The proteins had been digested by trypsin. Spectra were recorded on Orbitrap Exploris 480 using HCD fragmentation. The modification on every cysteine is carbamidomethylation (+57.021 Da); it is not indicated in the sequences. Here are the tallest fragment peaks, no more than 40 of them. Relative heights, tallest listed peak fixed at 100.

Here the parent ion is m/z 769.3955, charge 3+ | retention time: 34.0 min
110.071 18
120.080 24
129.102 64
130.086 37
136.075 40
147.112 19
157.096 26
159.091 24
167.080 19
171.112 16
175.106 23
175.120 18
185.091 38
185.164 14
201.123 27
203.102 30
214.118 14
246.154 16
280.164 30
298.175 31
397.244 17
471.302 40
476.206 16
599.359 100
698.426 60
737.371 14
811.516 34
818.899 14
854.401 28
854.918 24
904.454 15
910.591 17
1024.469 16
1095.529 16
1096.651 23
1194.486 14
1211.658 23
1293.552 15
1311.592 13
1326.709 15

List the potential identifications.
1. TTPSIVAYM[+15.9949]DN[+0.9840]GEVLVGAPAKR	0.98

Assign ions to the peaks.
599.36 y6, 129.10 internal-VG-CO, 698.43 y7, 471.30 y4, 136.08 imm Y, 185.09 b2-H2O, 811.52 y8, 298.18 internal-PSI, 280.16 internal-PSI-H2O, 203.10 b2, 201.12 internal-SI, 157.10 internal-VG, 1096.65 y11, 1211.66 y12, 175.11 a2, 175.12 y1, 397.24 internal-PSIV, 910.59 y9, 171.11 internal-VA, 1326.71 y13, 818.90 y15 2+, 737.37 y14 2+

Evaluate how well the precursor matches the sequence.
The calculated value is m/z 769.3947, and the resulting error is +1.0 ppm.

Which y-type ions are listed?
y1, y4, y6, y7, y8, y9, y11, y12, y13, y14 and y15.